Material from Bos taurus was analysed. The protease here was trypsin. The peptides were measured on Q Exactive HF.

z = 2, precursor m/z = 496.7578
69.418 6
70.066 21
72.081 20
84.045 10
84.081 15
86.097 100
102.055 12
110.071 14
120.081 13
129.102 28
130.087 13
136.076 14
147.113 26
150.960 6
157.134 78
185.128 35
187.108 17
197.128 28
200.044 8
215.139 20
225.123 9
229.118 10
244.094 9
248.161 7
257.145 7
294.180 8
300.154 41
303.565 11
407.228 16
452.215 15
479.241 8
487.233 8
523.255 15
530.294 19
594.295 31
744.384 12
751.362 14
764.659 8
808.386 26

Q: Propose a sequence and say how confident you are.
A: ALDVAAGM[Oxidation]TK (0.99)

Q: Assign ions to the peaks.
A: 72.08 -> immonium V; 84.08 -> immonium K-NH3; 86.10 -> immonium L/I; 129.10 -> y1-H2O; 130.09 -> y1-NH3; 147.11 -> y1; 157.13 -> a2; 185.13 -> b2; 229.12 -> internal-LD; 248.16 -> y2; 300.15 -> b3; 452.22 -> y4; 523.26 -> y5; 530.29 -> y6-CH4SO; 594.30 -> y6; 744.38 -> y8-CH4SO; 808.39 -> y8

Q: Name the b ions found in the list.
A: b2 and b3.

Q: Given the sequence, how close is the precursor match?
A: With a calculated m/z of 496.7577, the error comes to +0.2 ppm.

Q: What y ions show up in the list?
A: y1, y2, y4, y5, y6 and y8.

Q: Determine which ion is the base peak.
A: m/z 86.097 represents immonium L/I, namely the immonium ion of leucine or isoleucine.